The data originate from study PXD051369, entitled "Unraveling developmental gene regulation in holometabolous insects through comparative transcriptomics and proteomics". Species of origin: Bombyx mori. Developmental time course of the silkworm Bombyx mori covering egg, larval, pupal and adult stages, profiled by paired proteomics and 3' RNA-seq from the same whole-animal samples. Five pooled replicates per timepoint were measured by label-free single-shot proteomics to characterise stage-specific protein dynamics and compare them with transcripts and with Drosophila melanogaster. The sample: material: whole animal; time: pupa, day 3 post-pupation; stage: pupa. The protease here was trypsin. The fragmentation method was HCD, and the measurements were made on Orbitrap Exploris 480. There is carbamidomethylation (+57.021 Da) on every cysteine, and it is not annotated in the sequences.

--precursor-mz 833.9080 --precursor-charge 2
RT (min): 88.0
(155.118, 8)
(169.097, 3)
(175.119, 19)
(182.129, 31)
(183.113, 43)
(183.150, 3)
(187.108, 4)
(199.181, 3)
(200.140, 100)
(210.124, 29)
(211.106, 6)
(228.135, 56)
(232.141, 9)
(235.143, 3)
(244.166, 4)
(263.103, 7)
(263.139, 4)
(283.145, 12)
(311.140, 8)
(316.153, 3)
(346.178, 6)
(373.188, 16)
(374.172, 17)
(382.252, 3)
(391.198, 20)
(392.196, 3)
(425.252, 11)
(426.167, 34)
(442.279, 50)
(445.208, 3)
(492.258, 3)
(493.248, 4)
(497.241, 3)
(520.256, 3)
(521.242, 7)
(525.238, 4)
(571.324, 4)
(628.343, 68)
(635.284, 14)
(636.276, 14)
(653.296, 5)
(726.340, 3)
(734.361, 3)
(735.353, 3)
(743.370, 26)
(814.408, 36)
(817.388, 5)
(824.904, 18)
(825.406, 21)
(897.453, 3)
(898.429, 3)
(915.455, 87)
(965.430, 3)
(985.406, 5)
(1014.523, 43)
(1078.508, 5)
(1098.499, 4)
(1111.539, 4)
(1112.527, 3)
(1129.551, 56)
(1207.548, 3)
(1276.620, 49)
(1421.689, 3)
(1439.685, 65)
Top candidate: QVYFDVTADGEPLGR (99%)
Chemical formula: C74H111N19O25
Explained intensity: 84%
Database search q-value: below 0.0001
From protein: Peptidyl-prolyl cis-trans isomerase (692862, A0A8R2HRR1)
Location: 37-51
Residues the ladder does not order: Q1-V2, P12-L13
Fragment matches:
- y1, 175.119
- y2, 232.141
- y4, 442.279
- y5, 571.324
- y6, 628.343
- y7, 743.370
- y8, 814.408
- y9, 915.455
- y10, 1014.523
- y11, 1129.551
- y12, 1276.620
- y13, 1439.685
- b2, 228.135
- b3, 391.198
- b5, 653.296
- y4-17, 425.252
- y7-17, 726.340
- y9-18, 897.453
- y9-17, 898.429
- y11-18, 1111.539
- y11-17, 1112.527
- b2-18, 210.124
- b2-17, 211.106
- b3-18, 373.188
- b3-17, 374.172
- b4-18, 520.256
- b4-17, 521.242
- b5-18, 635.284
- a2, 200.140
- p-18^2, 824.904
- VY-28 internal, 235.143
- FD internal, 263.103
- VY internal, 263.139
- YF-28 internal, 283.145
- YF internal, 311.140
- DVT internal, 316.153
- YFD internal, 426.167
- VYFD internal, 525.238
- p-18^2 13C, 825.406